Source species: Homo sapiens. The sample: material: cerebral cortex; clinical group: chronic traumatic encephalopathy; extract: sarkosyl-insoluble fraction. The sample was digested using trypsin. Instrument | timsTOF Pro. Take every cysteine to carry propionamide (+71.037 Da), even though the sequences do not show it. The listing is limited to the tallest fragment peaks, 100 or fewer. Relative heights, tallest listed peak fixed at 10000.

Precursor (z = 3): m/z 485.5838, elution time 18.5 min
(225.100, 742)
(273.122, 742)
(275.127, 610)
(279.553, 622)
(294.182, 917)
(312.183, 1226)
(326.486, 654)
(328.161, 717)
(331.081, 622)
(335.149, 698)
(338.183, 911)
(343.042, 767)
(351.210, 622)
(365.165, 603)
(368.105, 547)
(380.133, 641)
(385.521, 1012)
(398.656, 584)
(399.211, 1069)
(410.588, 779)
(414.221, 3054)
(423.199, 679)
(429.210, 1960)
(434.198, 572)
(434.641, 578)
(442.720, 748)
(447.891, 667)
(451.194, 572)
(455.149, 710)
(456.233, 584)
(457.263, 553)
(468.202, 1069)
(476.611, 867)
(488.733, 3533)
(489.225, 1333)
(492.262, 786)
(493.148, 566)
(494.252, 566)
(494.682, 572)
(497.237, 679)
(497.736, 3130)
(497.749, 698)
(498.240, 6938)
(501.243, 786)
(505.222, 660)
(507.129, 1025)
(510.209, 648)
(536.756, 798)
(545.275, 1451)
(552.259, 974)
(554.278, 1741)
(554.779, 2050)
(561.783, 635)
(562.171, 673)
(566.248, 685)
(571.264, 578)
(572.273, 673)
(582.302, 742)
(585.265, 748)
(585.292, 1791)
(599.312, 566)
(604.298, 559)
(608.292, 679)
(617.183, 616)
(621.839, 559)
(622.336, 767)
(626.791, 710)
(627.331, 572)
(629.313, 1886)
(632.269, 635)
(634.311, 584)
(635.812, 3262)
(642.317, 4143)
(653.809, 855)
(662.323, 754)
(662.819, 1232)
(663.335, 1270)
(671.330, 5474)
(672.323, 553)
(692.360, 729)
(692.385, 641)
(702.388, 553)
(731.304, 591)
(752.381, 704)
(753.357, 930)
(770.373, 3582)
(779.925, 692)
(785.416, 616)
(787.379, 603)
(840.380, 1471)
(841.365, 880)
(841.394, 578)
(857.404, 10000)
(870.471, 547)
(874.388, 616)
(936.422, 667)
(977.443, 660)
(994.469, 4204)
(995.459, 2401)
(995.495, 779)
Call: LAYIHSQGVCHR (confidence 99%)
Formula: C63H99N21O17S
Theoretical neutral mass: 1453.7249 Da
Mass error: +3.2 ppm
Share of listed intensity explained: 48%
Fragment ions: 312.183 = y2, 585.292 = y4, 642.317 = y5, 770.373 = y6, 857.404 = y7, 429.210 = y7^2, 994.469 = y8, 497.736 = y8^2, 554.278 = y9^2, 635.812 = y10^2, 671.330 = y11^2, 447.891 = y11^3, 753.357 = y6-NH3, 840.380 = y7-NH3, 977.443 = y8-NH3, 488.733 = y8-H2O^2, 489.225 = y8-NH3^2, 545.275 = y9-H2O^2, 662.323 = y11-H2O^2, 662.819 = y11-NH3^2, 225.100 = int. HS, 273.122 = int. SQG, 338.183 = int. IHS, 468.202 = int. GVCH, 554.779 = y9^2 13C